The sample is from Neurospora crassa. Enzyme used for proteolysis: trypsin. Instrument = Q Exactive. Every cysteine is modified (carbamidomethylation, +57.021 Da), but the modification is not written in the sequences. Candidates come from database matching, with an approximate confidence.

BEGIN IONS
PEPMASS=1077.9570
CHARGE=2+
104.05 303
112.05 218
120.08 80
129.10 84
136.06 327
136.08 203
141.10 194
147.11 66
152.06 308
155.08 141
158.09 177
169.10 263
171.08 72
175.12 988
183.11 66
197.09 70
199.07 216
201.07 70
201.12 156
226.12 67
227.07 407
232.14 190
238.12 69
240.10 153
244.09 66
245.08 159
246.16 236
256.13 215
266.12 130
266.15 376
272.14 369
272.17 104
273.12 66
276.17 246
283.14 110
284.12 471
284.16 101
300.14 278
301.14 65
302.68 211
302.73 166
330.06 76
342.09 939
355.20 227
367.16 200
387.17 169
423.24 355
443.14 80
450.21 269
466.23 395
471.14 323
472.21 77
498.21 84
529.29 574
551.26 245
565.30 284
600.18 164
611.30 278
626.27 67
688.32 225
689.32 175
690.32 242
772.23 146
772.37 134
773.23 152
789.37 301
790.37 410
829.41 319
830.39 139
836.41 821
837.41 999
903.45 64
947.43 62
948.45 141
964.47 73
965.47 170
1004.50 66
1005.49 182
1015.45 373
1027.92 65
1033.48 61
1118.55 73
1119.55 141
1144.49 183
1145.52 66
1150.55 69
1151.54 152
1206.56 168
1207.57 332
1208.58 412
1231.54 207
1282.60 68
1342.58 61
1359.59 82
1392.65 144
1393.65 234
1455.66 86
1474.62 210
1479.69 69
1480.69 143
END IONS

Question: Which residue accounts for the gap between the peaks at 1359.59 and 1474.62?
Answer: For a gap of 115.03, the match is aspartate (D), with residue mass 115.03.

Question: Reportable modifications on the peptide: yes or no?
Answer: Yes, the peptide has phosphorylation on T3.

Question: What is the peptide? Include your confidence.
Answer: VTT[+79.9663]AEVDQSEGEGGGEPWAR - probable or VT[+79.9663]TAEVDQSEGEGGGEPWAR - unlikely
The fragments leave the site open.

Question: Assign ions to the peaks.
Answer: 175.12 y_1, 246.16 y_2, 529.29 y_4, 772.37 y_7, 829.41 y_8, 1015.45 y_10, 1144.49 y_11, 1231.54 y_12, 1359.59 y_13, 1474.62 y_14, 201.12 b_2, 158.09 y_1-NH3, 183.11 b_2-H2O, 284.16 b_3-H3PO4, 355.20 b_4-H3PO4, 1342.58 b_14-H3PO4

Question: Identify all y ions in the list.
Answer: y1, y2, y4, y7, y8, y10, y11, y12, y13 and y14.